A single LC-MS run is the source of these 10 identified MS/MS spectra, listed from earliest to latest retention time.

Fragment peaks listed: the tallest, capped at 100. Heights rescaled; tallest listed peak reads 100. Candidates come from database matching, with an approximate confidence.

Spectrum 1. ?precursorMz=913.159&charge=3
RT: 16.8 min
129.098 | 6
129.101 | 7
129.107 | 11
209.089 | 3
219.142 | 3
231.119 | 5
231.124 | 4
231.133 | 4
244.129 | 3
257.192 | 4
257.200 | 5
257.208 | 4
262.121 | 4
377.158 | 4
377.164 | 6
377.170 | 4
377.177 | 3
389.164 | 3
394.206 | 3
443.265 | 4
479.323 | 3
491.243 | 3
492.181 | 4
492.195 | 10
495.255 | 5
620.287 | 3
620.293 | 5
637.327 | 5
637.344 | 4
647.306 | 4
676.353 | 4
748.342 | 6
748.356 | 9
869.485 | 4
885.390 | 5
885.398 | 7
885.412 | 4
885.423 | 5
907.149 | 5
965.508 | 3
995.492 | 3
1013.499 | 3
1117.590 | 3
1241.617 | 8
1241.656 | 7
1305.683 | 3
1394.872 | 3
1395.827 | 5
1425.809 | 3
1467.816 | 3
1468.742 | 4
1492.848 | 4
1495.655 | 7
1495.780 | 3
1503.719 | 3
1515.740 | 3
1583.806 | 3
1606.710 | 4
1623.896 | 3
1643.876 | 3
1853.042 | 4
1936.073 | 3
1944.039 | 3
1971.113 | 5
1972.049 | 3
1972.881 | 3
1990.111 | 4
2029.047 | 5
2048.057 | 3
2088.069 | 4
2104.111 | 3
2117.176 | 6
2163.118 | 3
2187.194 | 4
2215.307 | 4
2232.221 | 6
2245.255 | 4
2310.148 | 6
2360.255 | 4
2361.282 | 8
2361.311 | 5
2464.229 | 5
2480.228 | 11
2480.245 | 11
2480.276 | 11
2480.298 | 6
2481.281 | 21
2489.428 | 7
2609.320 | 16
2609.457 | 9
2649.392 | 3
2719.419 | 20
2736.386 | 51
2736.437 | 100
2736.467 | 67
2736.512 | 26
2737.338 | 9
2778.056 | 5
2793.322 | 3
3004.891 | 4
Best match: KKGNFNYIEFTRILKHGAKDKDD
Est. probability: 0.99
Molecular formula: C123H193N35O36
Ions assigned: [(129.101, "b(2) 2+"), (257.200, "b(2)"), (377.164, "y(3)"), (443.265, "int AKDK"), (491.243, "int IEFT"), (492.195, "y(4)"), (620.287, "y(5)"), (748.342, "y(7)"), (885.412, "y(8)"), (907.149, "p-H2O 3+"), (965.508, "b(8)"), (995.492, "y(9)-H2O"), (1013.499, "y(9)"), (1241.617, "b(10)"), (1643.876, "y(14)"), (1853.042, "b(15)"), (1972.049, "b(16)-H2O"), (1990.111, "b(16)"), (2029.047, "b(17)-H2O"), (2163.118, "y(18)"), (2310.148, "y(19)"), (2361.282, "b(20)"), (2464.229, "y(21)-NH3"), (2481.281, "y(21)"), (2489.428, "b(21)"), (2609.320, "y(22)")]

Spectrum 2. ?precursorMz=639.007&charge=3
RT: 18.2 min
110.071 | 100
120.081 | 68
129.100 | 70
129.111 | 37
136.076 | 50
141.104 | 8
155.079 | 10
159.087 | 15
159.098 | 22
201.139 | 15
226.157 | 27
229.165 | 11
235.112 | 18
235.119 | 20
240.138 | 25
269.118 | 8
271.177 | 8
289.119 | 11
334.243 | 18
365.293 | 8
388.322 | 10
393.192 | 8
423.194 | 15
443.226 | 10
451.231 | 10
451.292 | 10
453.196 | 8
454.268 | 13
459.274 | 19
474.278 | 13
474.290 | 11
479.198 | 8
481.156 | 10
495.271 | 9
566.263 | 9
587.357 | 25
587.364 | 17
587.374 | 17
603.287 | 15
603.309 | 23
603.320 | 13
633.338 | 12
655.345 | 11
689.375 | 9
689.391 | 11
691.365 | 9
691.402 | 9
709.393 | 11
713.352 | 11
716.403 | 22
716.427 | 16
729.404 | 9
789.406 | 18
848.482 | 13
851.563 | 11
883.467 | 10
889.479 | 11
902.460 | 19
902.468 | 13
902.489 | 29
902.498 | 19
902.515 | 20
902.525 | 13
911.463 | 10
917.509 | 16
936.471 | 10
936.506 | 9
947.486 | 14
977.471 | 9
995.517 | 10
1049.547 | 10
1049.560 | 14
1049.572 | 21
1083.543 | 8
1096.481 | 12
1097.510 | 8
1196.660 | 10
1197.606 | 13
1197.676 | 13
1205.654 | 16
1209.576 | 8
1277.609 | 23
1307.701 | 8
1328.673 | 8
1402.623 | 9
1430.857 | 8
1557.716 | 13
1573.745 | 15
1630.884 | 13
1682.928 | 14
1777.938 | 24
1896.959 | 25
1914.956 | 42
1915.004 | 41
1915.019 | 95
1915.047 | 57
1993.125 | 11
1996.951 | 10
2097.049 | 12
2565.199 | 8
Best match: HPKEVQFFWEKNGRL
Est. probability: 0.99
Molecular formula: C90H131N25O22
Ions assigned: [(110.071, "H immonium"), (120.081, "F immonium"), (129.111, "R immonium"), (235.119, "b(2)"), (271.177, "y(2)-NH3"), (443.226, "y(7)-NH3 2+"), (454.268, "int PKEV"), (459.274, "y(4)"), (587.364, "y(5)"), (633.338, "p-NH3 3+"), (716.403, "y(6)"), (729.404, "int PKEVQF"), (883.467, "b(14)-H2O 2+"), (889.479, "y(14) 2+"), (902.489, "y(7)"), (995.517, "b(8)-H2O"), (1049.547, "y(8)"), (1196.660, "y(9)"), (1197.676, "y(9) iso1"), (1307.701, "y(10)-NH3"), (1328.673, "b(10)"), (1777.938, "y(14)"), (1915.004, "p")]

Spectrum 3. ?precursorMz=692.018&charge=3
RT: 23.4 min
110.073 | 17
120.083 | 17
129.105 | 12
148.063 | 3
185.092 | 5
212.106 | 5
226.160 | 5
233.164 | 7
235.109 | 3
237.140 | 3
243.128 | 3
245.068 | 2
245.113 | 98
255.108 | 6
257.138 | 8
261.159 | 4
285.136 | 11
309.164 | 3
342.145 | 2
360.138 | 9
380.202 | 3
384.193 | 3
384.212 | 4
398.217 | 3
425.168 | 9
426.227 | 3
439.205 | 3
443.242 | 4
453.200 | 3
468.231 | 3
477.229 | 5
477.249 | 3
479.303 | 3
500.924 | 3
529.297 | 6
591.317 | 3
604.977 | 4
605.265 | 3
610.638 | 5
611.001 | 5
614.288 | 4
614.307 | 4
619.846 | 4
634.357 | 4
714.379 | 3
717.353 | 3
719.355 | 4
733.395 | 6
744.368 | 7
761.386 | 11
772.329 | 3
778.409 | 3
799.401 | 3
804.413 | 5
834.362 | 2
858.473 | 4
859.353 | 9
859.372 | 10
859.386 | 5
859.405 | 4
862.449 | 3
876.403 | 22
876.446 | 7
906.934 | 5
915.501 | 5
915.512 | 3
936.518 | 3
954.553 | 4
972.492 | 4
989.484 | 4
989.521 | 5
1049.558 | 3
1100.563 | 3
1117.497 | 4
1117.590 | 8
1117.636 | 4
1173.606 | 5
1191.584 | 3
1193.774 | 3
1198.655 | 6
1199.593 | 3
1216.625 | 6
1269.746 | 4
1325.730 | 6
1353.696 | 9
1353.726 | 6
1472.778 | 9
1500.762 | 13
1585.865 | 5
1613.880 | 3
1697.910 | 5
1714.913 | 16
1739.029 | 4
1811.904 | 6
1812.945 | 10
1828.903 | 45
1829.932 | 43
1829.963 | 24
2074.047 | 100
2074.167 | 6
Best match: DRGRFEDLKVHFLTDPE
Est. probability: 0.99
Molecular formula: C92H140N26O29
Ions assigned: [(110.073, "H immonium"), (120.083, "F immonium"), (148.063, "y(1)"), (233.164, "int FL-CO"), (237.140, "int VH"), (243.128, "b(4) 2+"), (245.113, "y(2)"), (255.108, "b(2)-NH3"), (257.138, "int HF-CO"), (261.159, "int FL"), (285.136, "int HF"), (342.145, "y(3)-H2O"), (360.138, "y(3)"), (398.217, "int HFL"), (468.231, "b(4)-NH3"), (591.317, "y(10)-NH3 2+"), (614.307, "b(5)-H2O"), (744.368, "b(6)-NH3"), (761.386, "b(6)"), (859.372, "b(7)-NH3"), (876.403, "b(7)"), (906.934, "b(15)-NH3 2+"), (915.501, "b(15) 2+"), (972.492, "b(8)-NH3"), (989.484, "b(8)"), (1100.563, "b(9)-NH3"), (1117.590, "b(9)"), (1198.655, "y(10)"), (1199.593, "b(10)-NH3"), (1216.625, "b(10)"), (1325.730, "a(11)"), (1353.696, "b(11)"), (1472.778, "a(12)"), (1500.762, "b(12)"), (1585.865, "a(13)"), (1613.880, "b(13)"), (1697.910, "b(14)-NH3"), (1714.913, "b(14)"), (1811.904, "b(15)-H2O"), (1812.945, "b(15)-NH3"), (1829.932, "b(15)"), (2074.047, "p")]

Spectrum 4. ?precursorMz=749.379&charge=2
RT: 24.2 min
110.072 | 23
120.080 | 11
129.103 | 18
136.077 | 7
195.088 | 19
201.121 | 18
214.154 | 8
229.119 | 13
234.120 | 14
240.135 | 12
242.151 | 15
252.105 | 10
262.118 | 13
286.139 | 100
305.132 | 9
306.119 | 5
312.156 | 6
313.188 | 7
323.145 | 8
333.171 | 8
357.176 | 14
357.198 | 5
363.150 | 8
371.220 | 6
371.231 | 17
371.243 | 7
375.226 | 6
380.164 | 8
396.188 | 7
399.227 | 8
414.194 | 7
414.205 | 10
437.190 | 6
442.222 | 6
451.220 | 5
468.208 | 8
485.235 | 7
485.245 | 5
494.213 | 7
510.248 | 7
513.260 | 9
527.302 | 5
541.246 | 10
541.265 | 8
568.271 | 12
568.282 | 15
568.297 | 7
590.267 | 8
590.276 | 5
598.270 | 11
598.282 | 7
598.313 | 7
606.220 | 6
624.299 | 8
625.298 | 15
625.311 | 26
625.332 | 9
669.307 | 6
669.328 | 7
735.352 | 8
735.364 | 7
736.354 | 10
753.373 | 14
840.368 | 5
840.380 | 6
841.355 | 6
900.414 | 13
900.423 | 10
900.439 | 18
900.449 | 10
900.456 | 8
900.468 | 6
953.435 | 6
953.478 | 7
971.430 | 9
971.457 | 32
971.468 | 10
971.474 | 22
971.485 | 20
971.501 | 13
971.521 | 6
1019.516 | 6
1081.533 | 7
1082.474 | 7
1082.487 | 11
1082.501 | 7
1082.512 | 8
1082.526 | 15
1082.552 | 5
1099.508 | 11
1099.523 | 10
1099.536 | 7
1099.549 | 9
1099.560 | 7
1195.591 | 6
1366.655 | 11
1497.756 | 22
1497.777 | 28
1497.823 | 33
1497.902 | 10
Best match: IGDLQAFQGHGAGNL
Est. probability: 0.99
Molecular formula: C65H100N20O21
Ions assigned: [(110.072, "H immonium"), (120.080, "F immonium"), (229.119, "y(2)-NH3"), (286.139, "b(3)"), (313.188, "int LQA"), (323.145, "int QGH"), (357.176, "y(4)-NH3"), (371.231, "a(4)"), (380.164, "int QGHG"), (399.227, "b(4)"), (414.194, "y(5)-NH3"), (414.205, "int GDLQ"), (442.222, "y(9)-NH3 2+"), (510.248, "b(5)-NH3"), (527.302, "b(5)"), (568.282, "y(6)"), (598.282, "b(12) 2+"), (598.313, "b(6)"), (625.311, "y(7)"), (736.354, "y(8)-NH3"), (753.373, "y(8)"), (900.439, "y(9)"), (971.468, "y(10)"), (1082.501, "y(11)-NH3"), (1099.523, "y(11)"), (1195.591, "b(12)"), (1366.655, "b(14)"), (1497.756, "p")]

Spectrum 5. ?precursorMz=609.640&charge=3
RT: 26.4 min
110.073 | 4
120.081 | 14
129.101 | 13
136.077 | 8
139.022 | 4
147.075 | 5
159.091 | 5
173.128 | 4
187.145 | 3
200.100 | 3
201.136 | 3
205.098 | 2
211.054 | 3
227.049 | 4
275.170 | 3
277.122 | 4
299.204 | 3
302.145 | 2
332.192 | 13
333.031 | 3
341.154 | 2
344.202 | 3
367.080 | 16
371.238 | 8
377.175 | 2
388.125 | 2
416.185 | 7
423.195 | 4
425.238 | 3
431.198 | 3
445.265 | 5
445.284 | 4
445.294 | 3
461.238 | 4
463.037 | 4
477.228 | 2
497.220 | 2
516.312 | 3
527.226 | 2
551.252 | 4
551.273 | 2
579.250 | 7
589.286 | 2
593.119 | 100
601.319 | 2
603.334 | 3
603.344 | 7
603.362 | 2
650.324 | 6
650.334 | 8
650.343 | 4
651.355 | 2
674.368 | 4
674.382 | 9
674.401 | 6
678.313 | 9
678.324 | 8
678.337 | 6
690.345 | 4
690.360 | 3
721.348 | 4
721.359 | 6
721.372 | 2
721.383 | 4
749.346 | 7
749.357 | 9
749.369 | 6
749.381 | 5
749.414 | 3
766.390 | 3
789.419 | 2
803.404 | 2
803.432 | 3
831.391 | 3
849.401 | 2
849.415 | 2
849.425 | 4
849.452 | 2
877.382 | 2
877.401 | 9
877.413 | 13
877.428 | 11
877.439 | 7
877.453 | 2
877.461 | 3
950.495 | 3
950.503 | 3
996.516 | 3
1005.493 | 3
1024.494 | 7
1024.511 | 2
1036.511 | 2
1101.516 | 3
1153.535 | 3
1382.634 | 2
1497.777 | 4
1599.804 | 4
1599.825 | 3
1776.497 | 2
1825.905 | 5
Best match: SGRDYVAQFEASALGKQ
Est. probability: 0.99
Molecular formula: C79H123N23O27
Ions assigned: [(120.081, "F immonium"), (136.077, "Y immonium"), (147.075, "y(1)"), (275.170, "y(2)"), (299.204, "int LGK"), (332.192, "y(3)"), (416.185, "b(4)"), (445.284, "y(4)"), (516.312, "y(5)"), (551.252, "a(5)"), (579.250, "b(5)"), (603.344, "y(6)"), (650.324, "a(6)"), (674.382, "y(7)"), (678.324, "b(6)"), (721.359, "a(7)"), (749.357, "b(7)"), (803.432, "y(8)"), (849.415, "a(8)"), (877.413, "b(8)"), (950.495, "y(9)"), (1024.494, "b(9)"), (1153.535, "b(10)"), (1382.634, "b(13)")]

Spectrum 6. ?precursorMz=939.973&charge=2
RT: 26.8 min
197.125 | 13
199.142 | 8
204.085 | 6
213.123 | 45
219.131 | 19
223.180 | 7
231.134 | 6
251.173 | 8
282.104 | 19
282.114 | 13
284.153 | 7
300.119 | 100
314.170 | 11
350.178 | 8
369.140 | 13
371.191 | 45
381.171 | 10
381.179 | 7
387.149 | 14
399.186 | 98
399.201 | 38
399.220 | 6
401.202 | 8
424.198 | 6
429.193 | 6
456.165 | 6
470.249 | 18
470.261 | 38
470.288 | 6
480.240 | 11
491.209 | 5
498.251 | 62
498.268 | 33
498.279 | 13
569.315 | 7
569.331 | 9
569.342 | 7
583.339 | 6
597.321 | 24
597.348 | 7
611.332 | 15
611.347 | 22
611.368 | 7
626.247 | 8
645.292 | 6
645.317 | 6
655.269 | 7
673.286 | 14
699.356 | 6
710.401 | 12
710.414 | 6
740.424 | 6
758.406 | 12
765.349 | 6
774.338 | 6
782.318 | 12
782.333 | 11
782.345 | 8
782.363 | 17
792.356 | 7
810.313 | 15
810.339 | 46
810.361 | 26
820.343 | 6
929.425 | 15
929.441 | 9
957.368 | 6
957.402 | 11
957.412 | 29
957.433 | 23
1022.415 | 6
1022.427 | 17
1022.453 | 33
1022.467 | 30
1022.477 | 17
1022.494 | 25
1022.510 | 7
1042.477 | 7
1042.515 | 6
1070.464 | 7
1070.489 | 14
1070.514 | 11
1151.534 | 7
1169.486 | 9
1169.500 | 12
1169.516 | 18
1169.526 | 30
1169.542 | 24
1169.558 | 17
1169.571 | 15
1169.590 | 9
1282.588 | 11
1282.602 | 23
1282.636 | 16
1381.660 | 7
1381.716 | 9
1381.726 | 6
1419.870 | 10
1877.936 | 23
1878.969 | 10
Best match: VPSDVVIFPSSDSQAHPP
Est. probability: 0.99
Molecular formula: C84H127N21O28
Ions assigned: [(197.125, "b(2)"), (213.123, "y(2)"), (282.104, "int PSD-H2O"), (284.153, "b(3)"), (300.119, "int PSD"), (314.170, "int DVV"), (350.178, "y(3)"), (371.191, "a(4)"), (381.179, "b(4)-H2O"), (387.149, "int PSSD"), (399.186, "b(4)"), (401.202, "int SDVV"), (424.198, "int SQAH"), (470.261, "a(5)"), (480.240, "b(5)-H2O"), (498.251, "b(5)"), (569.331, "a(6)"), (597.321, "b(6)"), (611.332, "int PSDVVI"), (710.414, "b(7)"), (820.343, "y(8)-H2O"), (1022.453, "y(10)"), (1151.534, "y(11)-H2O"), (1169.526, "y(11)"), (1282.602, "y(12)"), (1381.660, "y(13)")]

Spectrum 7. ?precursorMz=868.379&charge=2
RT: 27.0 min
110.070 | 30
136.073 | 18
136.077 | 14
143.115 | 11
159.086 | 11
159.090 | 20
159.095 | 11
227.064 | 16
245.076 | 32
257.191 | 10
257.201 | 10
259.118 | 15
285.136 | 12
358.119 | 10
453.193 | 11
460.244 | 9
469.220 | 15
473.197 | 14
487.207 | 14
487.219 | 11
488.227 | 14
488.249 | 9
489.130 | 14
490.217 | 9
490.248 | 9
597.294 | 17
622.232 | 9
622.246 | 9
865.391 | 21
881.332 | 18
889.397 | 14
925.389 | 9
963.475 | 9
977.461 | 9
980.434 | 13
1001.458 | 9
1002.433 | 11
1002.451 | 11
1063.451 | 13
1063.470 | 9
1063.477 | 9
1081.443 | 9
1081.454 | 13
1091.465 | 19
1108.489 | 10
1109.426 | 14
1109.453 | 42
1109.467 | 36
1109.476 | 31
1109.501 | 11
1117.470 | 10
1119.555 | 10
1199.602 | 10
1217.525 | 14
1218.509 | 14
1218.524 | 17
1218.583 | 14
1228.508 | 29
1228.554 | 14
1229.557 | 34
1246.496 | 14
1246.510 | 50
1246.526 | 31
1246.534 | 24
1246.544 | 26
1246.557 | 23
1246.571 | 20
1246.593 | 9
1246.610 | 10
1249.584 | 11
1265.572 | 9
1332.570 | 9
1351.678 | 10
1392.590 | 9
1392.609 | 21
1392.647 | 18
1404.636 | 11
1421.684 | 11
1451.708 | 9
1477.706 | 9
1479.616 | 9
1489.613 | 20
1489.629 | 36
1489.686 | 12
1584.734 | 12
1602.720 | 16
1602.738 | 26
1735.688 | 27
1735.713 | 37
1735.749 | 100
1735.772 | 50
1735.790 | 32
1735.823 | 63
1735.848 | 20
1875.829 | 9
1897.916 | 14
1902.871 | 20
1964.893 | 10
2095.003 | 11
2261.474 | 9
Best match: EDVYDCRVEHWGLD
Est. probability: 0.99
Molecular formula: C75H106N20O26S
Ions assigned: [(110.070, "H immonium"), (136.077, "Y immonium"), (159.090, "W immonium"), (227.064, "b(2)-H2O"), (245.076, "b(2)"), (453.193, "int EHW"), (488.227, "int CRVE"), (490.217, "y(4)"), (622.232, "b(5)"), (881.332, "b(7)"), (980.434, "b(8)"), (1081.454, "a(9)"), (1091.465, "b(9)-H2O"), (1109.453, "b(9)"), (1218.524, "a(10)"), (1228.508, "b(10)-H2O"), (1229.557, "y(10)"), (1246.510, "b(10)"), (1392.609, "y(11)"), (1489.613, "b(12)"), (1584.734, "b(13)-H2O"), (1602.720, "b(13)"), (1735.749, "p")]

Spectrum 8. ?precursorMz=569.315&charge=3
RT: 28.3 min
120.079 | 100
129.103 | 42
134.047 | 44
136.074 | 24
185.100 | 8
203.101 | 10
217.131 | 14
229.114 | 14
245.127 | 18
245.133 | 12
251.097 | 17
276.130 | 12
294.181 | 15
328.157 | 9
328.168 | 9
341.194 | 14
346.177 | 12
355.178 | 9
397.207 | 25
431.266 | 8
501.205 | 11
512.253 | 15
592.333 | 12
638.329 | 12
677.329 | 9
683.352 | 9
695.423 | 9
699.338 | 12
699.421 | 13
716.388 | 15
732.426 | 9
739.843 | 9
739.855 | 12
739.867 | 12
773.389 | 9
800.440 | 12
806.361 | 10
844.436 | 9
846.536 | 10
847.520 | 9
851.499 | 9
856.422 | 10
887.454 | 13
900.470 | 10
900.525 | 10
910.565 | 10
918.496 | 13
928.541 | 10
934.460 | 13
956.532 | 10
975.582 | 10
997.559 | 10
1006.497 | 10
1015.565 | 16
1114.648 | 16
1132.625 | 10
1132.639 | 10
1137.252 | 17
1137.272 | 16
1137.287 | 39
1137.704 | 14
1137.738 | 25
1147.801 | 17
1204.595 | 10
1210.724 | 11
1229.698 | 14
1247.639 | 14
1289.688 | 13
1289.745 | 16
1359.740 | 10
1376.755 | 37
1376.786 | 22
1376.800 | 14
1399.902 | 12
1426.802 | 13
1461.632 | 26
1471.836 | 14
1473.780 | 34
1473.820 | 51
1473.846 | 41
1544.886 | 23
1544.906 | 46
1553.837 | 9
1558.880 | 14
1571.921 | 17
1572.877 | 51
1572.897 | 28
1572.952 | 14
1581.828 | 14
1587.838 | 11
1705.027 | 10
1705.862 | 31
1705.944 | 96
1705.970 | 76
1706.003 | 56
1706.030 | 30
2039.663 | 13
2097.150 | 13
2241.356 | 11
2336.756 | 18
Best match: FPTIKIFQKGESPVD
Est. probability: 0.99
Molecular formula: C80H124N18O23
Ions assigned: [(120.079, "F immonium"), (134.047, "y(1)"), (217.131, "a(2)"), (245.127, "b(2)"), (294.181, "b(5) 2+"), (328.168, "b(3)-H2O"), (346.177, "b(3)"), (847.520, "b(7)"), (975.582, "b(8)"), (1006.497, "y(9)"), (1229.698, "y(11)-H2O"), (1247.639, "y(11)"), (1289.745, "b(11)"), (1359.740, "b(12)-NH3"), (1376.755, "b(12)"), (1473.820, "b(13)"), (1544.886, "a(14)"), (1558.880, "y(14)"), (1572.877, "b(14)"), (1705.944, "p")]

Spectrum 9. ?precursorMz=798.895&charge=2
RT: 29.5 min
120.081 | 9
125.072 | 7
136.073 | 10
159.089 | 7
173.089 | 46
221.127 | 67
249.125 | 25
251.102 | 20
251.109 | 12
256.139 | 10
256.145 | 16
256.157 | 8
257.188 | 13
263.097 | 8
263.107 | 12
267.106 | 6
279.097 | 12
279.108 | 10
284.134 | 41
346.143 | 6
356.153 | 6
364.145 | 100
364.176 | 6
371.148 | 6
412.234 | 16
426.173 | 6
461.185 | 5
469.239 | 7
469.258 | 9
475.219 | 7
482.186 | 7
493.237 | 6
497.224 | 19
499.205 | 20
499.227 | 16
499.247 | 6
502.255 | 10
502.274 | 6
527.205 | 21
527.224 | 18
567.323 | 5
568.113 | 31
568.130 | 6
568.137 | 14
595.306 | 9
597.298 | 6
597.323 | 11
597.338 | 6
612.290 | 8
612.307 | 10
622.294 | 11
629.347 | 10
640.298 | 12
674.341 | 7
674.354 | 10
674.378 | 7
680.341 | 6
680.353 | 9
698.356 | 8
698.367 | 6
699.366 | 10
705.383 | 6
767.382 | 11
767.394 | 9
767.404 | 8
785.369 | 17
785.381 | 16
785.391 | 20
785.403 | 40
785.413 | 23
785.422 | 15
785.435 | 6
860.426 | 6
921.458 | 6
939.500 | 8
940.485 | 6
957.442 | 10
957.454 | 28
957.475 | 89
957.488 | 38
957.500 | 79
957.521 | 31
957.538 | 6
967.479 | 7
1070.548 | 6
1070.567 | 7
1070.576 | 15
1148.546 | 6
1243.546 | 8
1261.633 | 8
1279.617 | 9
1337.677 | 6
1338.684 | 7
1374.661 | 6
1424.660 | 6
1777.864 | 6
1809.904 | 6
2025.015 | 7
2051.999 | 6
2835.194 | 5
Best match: TFDYIPWKGQTSPG
Est. probability: 0.99
Molecular formula: C75H105N17O22
Ions assigned: [(120.081, "F immonium"), (136.073, "Y immonium"), (159.089, "W immonium"), (173.089, "y(2)"), (221.127, "a(2)"), (249.125, "b(2)"), (346.143, "b(3)-H2O"), (364.145, "b(3)"), (412.234, "int PWK"), (469.258, "int PWKG"), (527.205, "b(4)"), (612.307, "a(5)"), (622.294, "b(5)-H2O"), (640.298, "b(5)"), (674.341, "y(7)"), (698.356, "int PWKGQT"), (860.426, "y(8)"), (939.500, "y(9)-H2O"), (940.485, "y(9)-NH3"), (957.475, "y(9)"), (1070.567, "y(10)"), (1337.677, "b(11)"), (1338.684, "b(11) iso1"), (1424.660, "b(12)")]

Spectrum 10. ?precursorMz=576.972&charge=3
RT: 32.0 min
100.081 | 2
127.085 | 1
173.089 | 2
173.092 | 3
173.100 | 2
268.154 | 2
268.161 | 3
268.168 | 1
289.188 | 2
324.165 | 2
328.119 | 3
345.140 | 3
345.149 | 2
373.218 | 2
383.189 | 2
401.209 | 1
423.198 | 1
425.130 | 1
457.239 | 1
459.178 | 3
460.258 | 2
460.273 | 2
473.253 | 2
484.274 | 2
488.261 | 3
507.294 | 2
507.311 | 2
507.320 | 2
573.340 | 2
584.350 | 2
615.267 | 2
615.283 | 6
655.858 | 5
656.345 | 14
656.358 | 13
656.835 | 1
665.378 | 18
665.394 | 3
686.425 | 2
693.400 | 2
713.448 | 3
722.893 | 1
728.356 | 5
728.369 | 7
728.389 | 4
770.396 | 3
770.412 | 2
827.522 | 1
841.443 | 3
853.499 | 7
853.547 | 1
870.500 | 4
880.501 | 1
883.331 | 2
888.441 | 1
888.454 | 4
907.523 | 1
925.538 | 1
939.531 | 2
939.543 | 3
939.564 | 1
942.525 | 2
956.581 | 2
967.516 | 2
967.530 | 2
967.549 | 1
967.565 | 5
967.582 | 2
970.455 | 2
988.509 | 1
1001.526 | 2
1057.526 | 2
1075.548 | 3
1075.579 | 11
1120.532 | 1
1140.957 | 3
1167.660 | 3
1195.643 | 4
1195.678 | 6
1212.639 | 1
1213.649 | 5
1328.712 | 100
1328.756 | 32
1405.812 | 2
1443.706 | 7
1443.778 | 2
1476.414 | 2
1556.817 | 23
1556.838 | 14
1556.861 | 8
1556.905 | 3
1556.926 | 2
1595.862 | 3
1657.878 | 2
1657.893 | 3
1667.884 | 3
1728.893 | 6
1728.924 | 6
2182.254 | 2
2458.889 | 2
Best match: ATLDPRSFLLRNPND
Est. probability: 0.99
Molecular formula: C75H121N23O24
Ions assigned: [(173.092, "b(2)"), (268.168, "b(3)-H2O"), (328.119, "y(3)-NH3"), (345.140, "y(3)"), (383.189, "b(4)-H2O"), (401.209, "b(4)"), (459.178, "y(4)"), (488.261, "int PRSF"), (615.283, "y(5)"), (655.858, "y(11)-H2O 2+"), (656.345, "y(11)-NH3 2+"), (728.369, "y(6)"), (770.396, "y(13)-NH3 2+"), (841.443, "y(7)"), (888.454, "b(8)"), (988.509, "y(8)"), (1001.526, "b(9)"), (1057.526, "y(9)-H2O"), (1075.548, "y(9)"), (1213.649, "y(10)-H2O"), (1328.712, "y(11)"), (1443.706, "y(12)"), (1556.817, "y(13)"), (1595.862, "b(14)"), (1657.878, "y(14)"), (1728.893, "p")]

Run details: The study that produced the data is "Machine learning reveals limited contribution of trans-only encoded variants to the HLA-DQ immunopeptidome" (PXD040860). The sample under study is from Homo sapiens. Sample details: run type: fraction series; strain: IHW09100; material: HLA-homozygous B lymphoblastoid cells; medium: RPMI with 15% fetal bovine serum and sodium pyruvate; extract: HLA-DQ-bound peptides (SPVL3 antibody affinity eluate); fraction: RP-HPLC fraction 22. The experiment did not involve protease digestion of the sample. The measurements were made on TripleTOF 5600.